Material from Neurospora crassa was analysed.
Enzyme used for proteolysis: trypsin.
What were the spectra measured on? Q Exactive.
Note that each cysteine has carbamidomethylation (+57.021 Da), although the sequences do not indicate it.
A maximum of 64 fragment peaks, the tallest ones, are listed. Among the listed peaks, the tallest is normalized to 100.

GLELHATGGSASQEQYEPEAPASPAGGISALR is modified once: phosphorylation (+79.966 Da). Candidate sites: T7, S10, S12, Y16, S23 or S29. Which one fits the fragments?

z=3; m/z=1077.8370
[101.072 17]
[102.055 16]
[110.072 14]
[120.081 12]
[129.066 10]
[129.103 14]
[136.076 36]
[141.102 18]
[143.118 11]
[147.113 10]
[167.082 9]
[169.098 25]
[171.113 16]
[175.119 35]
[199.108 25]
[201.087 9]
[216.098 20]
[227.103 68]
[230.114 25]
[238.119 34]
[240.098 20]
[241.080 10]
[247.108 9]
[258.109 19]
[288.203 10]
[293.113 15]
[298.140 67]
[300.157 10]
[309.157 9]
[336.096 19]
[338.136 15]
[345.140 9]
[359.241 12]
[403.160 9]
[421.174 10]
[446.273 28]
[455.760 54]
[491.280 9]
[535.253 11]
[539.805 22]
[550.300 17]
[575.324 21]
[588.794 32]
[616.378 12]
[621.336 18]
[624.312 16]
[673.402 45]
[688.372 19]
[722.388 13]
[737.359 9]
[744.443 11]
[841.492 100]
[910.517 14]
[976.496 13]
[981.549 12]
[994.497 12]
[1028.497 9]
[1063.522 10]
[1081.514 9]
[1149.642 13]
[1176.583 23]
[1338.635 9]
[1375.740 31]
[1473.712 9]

So it is S23: GLELHATGGSASQEQYEPEAPAS[Phospho]PAGGISALR. ion(s): y4 at 446.273, y7 at 673.402 and y9 at 841.492 | fits: S23 | does not fit: S29. Fits S23, not Y16: y12++ at 588.794, y13++ at 624.312 and y12 at 1176.583. Putting the modification on S23 matches y12++ at 588.794, y13++ at 624.312 and y12 at 1176.583; putting it on S12 does not.

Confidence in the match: very strong, 99%
Explained peaks:
imm. Q: 101.072
imm. E: 102.055
imm. H: 110.072
int. AG: 129.066
imm. Y: 136.076
int. AP-CO: 141.102
a2: 143.118
int. AP: 169.098
b2: 171.113
y1: 175.119
int. EP-CO: 199.108
int. EA: 201.087
int. SQ: 216.098
int. EP: 227.103
int. ATG: 230.114
int. QE-H2O: 240.098
int. QE: 258.109
y2: 288.203
int. YE: 293.113
int. PEA: 298.140
b3: 300.157
int. PAS[Phospho]: 336.096
int. SQE: 345.140
y3: 359.241
int. EQY-H2O: 403.160
int. EQY: 421.174
y4: 446.273
y10-H3PO4++: 455.760
y11-H3PO4++: 491.280
y12-H3PO4++: 539.805
b5: 550.300
y13-H3PO4++: 575.324
y12++: 588.794
y6: 616.378
b6: 621.336
y13++: 624.312
y7: 673.402
y15-H3PO4++: 688.372
b7: 722.388
y15++: 737.359
y8: 744.443
y9: 841.492
y10-H3PO4: 910.517
b11-H2O: 976.496
y11-H3PO4: 981.549
b11: 994.497
b12-H2O: 1063.522
y13-H3PO4: 1149.642
y12: 1176.583
b14: 1338.635
y15-H3PO4: 1375.740
y15: 1473.712